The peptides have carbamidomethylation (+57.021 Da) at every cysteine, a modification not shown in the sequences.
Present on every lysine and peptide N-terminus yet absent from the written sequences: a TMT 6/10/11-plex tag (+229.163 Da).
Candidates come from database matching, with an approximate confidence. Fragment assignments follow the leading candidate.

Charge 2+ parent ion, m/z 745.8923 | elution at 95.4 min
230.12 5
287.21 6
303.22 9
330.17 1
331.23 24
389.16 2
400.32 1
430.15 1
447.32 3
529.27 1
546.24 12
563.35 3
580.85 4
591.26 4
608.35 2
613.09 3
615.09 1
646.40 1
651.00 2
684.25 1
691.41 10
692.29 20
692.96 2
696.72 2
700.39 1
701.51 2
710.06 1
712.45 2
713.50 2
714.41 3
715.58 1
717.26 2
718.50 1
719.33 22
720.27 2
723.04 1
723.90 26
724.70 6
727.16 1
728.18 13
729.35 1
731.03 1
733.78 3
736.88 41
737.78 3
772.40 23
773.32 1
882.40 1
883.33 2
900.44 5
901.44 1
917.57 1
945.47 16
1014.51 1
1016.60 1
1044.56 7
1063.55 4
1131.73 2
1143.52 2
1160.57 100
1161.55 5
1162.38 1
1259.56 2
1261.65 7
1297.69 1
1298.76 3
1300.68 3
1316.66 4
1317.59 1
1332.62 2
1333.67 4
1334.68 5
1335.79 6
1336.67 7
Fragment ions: [(303.22, "a1+"), (331.23, "b1+"), (447.32, "y4+"), (546.24, "y5+"), (563.35, "a3+"), (580.85, "y10++"), (591.26, "b3+"), (691.41, "a4+"), (701.51, "b4-H2O+"), (719.33, "b4+"), (720.27, "b4+ 13C"), (736.88, "prec-H2O++"), (772.40, "y7+"), (773.32, "y7+ 13C"), (883.33, "y8-NH3+"), (900.44, "y8+"), (901.44, "y8+ 13C"), (945.47, "b6+"), (1044.56, "b7+"), (1063.55, "y9+"), (1143.52, "y10-NH3+"), (1160.57, "y10+"), (1161.55, "y10+ 13C"), (1259.56, "b9+"), (1298.76, "b10-H2O+"), (1316.66, "b10+"), (1317.59, "b10+ 13C")]
Candidate sequences:
#1 TPYQPEVSQGR	0.99
Molecular formula: C62[13C]4H104N17[15N]O21

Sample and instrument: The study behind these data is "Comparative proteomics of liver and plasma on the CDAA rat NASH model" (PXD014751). Biological source: Rattus norvegicus. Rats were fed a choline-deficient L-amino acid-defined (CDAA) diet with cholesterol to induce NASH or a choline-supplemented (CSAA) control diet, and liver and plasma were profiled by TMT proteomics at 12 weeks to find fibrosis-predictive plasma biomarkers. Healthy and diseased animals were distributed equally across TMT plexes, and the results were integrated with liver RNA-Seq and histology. Sample conditions: strain: Han Wistar (RjHan:WI); time: 12 weeks on diet; diet: CDAA and CSAA animals mixed in one TMT plex. The proteins had been digested by trypsin. Acquisition: CID on Orbitrap Fusion Lumos. Fragments were measured at unit resolution, so match them within 0.5 m/z.